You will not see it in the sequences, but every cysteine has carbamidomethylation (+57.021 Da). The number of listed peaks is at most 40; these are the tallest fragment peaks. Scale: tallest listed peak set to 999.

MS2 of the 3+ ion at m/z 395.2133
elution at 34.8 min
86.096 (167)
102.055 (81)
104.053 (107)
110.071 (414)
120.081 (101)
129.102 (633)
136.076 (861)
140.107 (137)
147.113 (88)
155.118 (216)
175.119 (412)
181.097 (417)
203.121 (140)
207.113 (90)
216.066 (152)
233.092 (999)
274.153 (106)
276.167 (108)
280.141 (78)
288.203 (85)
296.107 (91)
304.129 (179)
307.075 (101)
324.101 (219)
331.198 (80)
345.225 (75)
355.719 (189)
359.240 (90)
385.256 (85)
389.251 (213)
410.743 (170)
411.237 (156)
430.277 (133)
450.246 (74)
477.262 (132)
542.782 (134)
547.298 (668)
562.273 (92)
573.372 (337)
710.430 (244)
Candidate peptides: {"VMDQHK(prop)LTR": "probable"}
Formula: C50H86N16O15S
Share of listed intensity explained: 34%
Observed mass: 1182.618 Da
Residues whose order the peaks leave open: D3-Q4
Fragment annotation: imm(L/I) at 86.096, imm(M) at 104.053, imm(H) at 110.071, y1 at 175.119, a2 at 203.121, y2 at 276.167, y5++ at 355.719, y3 at 389.251, y6-H2O++ at 410.743, y6-NH3++ at 411.237, internal-QHK(prop) at 450.246, y7++ at 477.262, y8++ at 542.782, y4 at 573.372, y5 at 710.430

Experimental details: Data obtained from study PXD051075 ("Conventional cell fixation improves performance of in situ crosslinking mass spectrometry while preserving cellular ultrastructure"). The study covers Escherichia coli and Homo sapiens. Sample conditions: strain: A549; material: cells; treatment: no fixation; dose: 1 mM labeling reagent; time: 30 min labeling; medium: Ham's F-12K with 10% FBS. Digested with trypsin. The peptide ions were fragmented by HCD; the mass spectrometer was Orbitrap Eclipse.